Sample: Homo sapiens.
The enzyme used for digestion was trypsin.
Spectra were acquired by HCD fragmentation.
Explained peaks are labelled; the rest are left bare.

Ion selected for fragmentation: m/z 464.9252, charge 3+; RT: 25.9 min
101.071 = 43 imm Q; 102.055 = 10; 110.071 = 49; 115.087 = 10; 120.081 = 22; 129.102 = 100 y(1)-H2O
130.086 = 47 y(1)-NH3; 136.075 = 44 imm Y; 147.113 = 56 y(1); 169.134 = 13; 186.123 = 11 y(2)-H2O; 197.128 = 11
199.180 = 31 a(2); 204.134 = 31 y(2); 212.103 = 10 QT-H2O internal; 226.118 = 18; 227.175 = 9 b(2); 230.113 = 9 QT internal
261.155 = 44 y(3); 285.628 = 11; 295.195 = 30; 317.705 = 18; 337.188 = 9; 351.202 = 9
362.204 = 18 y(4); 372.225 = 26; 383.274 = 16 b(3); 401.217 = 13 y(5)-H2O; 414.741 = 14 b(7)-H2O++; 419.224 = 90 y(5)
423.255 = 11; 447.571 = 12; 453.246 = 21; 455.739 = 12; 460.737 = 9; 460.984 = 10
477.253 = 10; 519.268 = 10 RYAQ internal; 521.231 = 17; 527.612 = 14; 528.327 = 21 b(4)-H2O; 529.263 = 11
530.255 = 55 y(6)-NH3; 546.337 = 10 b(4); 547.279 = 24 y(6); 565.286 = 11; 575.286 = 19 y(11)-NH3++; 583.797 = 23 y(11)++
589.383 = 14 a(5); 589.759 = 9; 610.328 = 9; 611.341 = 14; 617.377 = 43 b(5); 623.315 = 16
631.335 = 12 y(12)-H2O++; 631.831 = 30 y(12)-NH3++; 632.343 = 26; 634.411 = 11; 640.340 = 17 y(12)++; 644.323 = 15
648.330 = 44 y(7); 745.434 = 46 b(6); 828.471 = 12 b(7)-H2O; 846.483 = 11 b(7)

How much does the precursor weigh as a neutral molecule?
In daltons, 1391.754, from (m/z − 1.00728) × 3.

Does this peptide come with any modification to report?
No, there is none to report.

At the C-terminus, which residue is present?
Lysine, K.

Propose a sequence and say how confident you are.
LLRYAQTQGTGGK
Reliability: secure, 99%
Other contenders: none in contention